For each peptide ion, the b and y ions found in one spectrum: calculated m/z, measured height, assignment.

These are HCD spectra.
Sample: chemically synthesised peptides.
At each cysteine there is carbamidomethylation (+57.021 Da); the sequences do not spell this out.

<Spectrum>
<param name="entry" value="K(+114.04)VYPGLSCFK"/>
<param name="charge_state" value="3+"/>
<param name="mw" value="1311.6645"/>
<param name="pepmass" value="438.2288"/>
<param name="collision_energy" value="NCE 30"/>
<peaks>
  <pt Mz="147.1128" relInt="15.0" annotation="y1"/>
  <pt Mz="271.1256" relInt="6.0" annotation="y4(2+)"/>
  <pt Mz="294.1812" relInt="29.0" annotation="y2"/>
  <pt Mz="327.6676" relInt="2.0" annotation="y5(2+)"/>
  <pt Mz="342.2136" relInt="41.0" annotation="b2"/>
  <pt Mz="404.7047" relInt="99.0" annotation="y7(2+)"/>
  <pt Mz="430.2372" relInt="6.0" annotation="b7(2+)"/>
  <pt Mz="454.2119" relInt="26.0" annotation="y3"/>
  <pt Mz="486.2364" relInt="3.0" annotation="y8(2+)"/>
  <pt Mz="505.2769" relInt="65.0" annotation="b3"/>
  <pt Mz="541.2439" relInt="100.0" annotation="y4"/>
  <pt Mz="602.3297" relInt="4.0" annotation="b4"/>
  <pt Mz="654.3279" relInt="30.0" annotation="y5"/>
  <pt Mz="659.3511" relInt="45.0" annotation="b5"/>
  <pt Mz="711.3494" relInt="86.0" annotation="y6"/>
  <pt Mz="772.4352" relInt="3.0" annotation="b6"/>
  <pt Mz="808.4022" relInt="83.0" annotation="y7"/>
  <pt Mz="971.4655" relInt="3.0" annotation="y8"/>
</peaks>
</Spectrum>

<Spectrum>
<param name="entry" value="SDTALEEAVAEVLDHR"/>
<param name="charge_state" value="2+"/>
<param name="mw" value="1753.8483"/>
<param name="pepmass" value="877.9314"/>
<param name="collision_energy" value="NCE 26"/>
<peaks>
  <pt Mz="175.1190" relInt="10.0" annotation="y1"/>
  <pt Mz="304.1139" relInt="10.0" annotation="b3"/>
  <pt Mz="312.1779" relInt="55.0" annotation="y2"/>
  <pt Mz="375.1510" relInt="35.0" annotation="b4"/>
  <pt Mz="427.2048" relInt="25.0" annotation="y3"/>
  <pt Mz="488.2351" relInt="25.0" annotation="b5"/>
  <pt Mz="540.2889" relInt="25.0" annotation="y4"/>
  <pt Mz="617.2777" relInt="25.0" annotation="b6"/>
  <pt Mz="634.3175" relInt="10.0" annotation="y11(2+)"/>
  <pt Mz="639.3573" relInt="25.0" annotation="y5"/>
  <pt Mz="690.8595" relInt="20.0" annotation="y12(2+)"/>
  <pt Mz="726.3781" relInt="15.0" annotation="y13(2+)"/>
  <pt Mz="746.3203" relInt="20.0" annotation="b7"/>
  <pt Mz="768.3999" relInt="40.0" annotation="y6"/>
  <pt Mz="776.9019" relInt="30.0" annotation="y14(2+)"/>
  <pt Mz="817.3574" relInt="40.0" annotation="b8"/>
  <pt Mz="839.4370" relInt="100.0" annotation="y7"/>
  <pt Mz="916.4258" relInt="25.0" annotation="b9"/>
  <pt Mz="938.5054" relInt="60.0" annotation="y8"/>
  <pt Mz="987.4630" relInt="10.0" annotation="b10"/>
  <pt Mz="1009.5425" relInt="55.0" annotation="y9"/>
  <pt Mz="1116.5055" relInt="10.0" annotation="b11"/>
  <pt Mz="1138.5851" relInt="50.0" annotation="y10"/>
  <pt Mz="1267.6277" relInt="50.0" annotation="y11"/>
  <pt Mz="1380.7118" relInt="15.0" annotation="y12"/>
</peaks>
</Spectrum>

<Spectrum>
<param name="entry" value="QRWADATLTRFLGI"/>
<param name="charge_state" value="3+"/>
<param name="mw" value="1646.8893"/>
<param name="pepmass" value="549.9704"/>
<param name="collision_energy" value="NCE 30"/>
<peaks>
  <pt Mz="132.1019" relInt="34.0" annotation="y1"/>
  <pt Mz="189.1234" relInt="43.0" annotation="y2"/>
  <pt Mz="302.2074" relInt="5.0" annotation="y3"/>
  <pt Mz="329.1588" relInt="6.0" annotation="b5(2+)"/>
  <pt Mz="364.6774" relInt="8.0" annotation="b6(2+)"/>
  <pt Mz="410.2580" relInt="7.0" annotation="y7(2+)"/>
  <pt Mz="415.2012" relInt="7.0" annotation="b7(2+)"/>
  <pt Mz="542.2834" relInt="4.0" annotation="b4"/>
  <pt Mz="600.3176" relInt="16.0" annotation="b10(2+)"/>
  <pt Mz="605.3770" relInt="20.0" annotation="y5"/>
  <pt Mz="657.3104" relInt="41.0" annotation="b5"/>
  <pt Mz="673.8518" relInt="34.0" annotation="b11(2+)"/>
  <pt Mz="706.4246" relInt="100.0" annotation="y6"/>
  <pt Mz="728.3475" relInt="34.0" annotation="b6"/>
  <pt Mz="730.3939" relInt="51.0" annotation="b12(2+)"/>
  <pt Mz="758.9046" relInt="57.0" annotation="b13(2+)"/>
  <pt Mz="819.5087" relInt="55.0" annotation="y7"/>
  <pt Mz="829.3951" relInt="27.0" annotation="b7"/>
  <pt Mz="920.5564" relInt="13.0" annotation="y8"/>
  <pt Mz="991.5935" relInt="6.0" annotation="y9"/>
</peaks>
</Spectrum>

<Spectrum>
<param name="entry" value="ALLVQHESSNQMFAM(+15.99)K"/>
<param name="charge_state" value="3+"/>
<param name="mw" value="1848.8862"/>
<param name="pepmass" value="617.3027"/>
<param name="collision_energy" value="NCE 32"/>
<peaks>
  <pt Mz="147.1128" relInt="24.0" annotation="y1"/>
  <pt Mz="185.1284" relInt="100.0" annotation="b2"/>
  <pt Mz="256.6305" relInt="1.0" annotation="y4(2+)"/>
  <pt Mz="294.1482" relInt="27.0" annotation="y2"/>
  <pt Mz="298.2125" relInt="28.0" annotation="b3"/>
  <pt Mz="365.1853" relInt="36.0" annotation="y3"/>
  <pt Mz="483.2562" relInt="17.0" annotation="b9(2+)"/>
  <pt Mz="512.2537" relInt="49.0" annotation="y4"/>
  <pt Mz="540.2776" relInt="2.0" annotation="b10(2+)"/>
  <pt Mz="604.3069" relInt="10.0" annotation="b11(2+)"/>
  <pt Mz="643.2942" relInt="30.0" annotation="y5"/>
  <pt Mz="662.3984" relInt="2.0" annotation="b6"/>
  <pt Mz="663.2843" relInt="34.0" annotation="y11(2+)"/>
  <pt Mz="727.3136" relInt="7.0" annotation="y12(2+)"/>
  <pt Mz="771.3528" relInt="8.0" annotation="y6"/>
  <pt Mz="776.8478" relInt="21.0" annotation="y13(2+)"/>
  <pt Mz="791.4410" relInt="5.0" annotation="b7"/>
  <pt Mz="833.3898" relInt="36.0" annotation="y14(2+)"/>
  <pt Mz="852.3976" relInt="2.0" annotation="b15(2+)"/>
  <pt Mz="878.4730" relInt="5.0" annotation="b8"/>
  <pt Mz="885.3958" relInt="6.0" annotation="y7"/>
  <pt Mz="965.5051" relInt="2.0" annotation="b9"/>
  <pt Mz="972.4277" relInt="6.0" annotation="y8"/>
  <pt Mz="1059.4598" relInt="15.0" annotation="y9"/>
  <pt Mz="1079.5480" relInt="6.0" annotation="b10"/>
  <pt Mz="1188.5023" relInt="12.0" annotation="y10"/>
  <pt Mz="1207.6066" relInt="2.0" annotation="b11"/>
  <pt Mz="1325.5613" relInt="10.0" annotation="y11"/>
</peaks>
</Spectrum>

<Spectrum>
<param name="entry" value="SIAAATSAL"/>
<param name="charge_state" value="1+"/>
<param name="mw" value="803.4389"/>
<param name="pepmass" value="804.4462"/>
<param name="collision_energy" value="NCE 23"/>
<peaks>
  <pt Mz="203.1390" relInt="2.1" annotation="y2"/>
  <pt Mz="272.1605" relInt="12.8" annotation="b3"/>
  <pt Mz="290.1711" relInt="4.3" annotation="y3"/>
  <pt Mz="343.1976" relInt="31.9" annotation="b4"/>
  <pt Mz="391.2187" relInt="25.5" annotation="y4"/>
  <pt Mz="414.2347" relInt="72.4" annotation="b5"/>
  <pt Mz="462.2558" relInt="31.9" annotation="y5"/>
  <pt Mz="515.2824" relInt="85.1" annotation="b6"/>
  <pt Mz="533.2930" relInt="29.8" annotation="y6"/>
  <pt Mz="602.3144" relInt="53.2" annotation="b7"/>
  <pt Mz="604.3301" relInt="27.7" annotation="y7"/>
  <pt Mz="673.3515" relInt="100.0" annotation="b8"/>
</peaks>
</Spectrum>

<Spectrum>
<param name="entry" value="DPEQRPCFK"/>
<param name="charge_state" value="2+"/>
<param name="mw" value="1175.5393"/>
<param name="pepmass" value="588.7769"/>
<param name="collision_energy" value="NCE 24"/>
<peaks>
  <pt Mz="418.2158" relInt="2.0" annotation="y6(2+)"/>
  <pt Mz="482.7371" relInt="2.0" annotation="y7(2+)"/>
  <pt Mz="531.2635" relInt="100.0" annotation="y8(2+)"/>
  <pt Mz="551.2646" relInt="2.0" annotation="y4"/>
  <pt Mz="626.2892" relInt="1.0" annotation="b5"/>
  <pt Mz="835.4243" relInt="2.0" annotation="y6"/>
  <pt Mz="1030.4410" relInt="1.0" annotation="b8"/>
</peaks>
</Spectrum>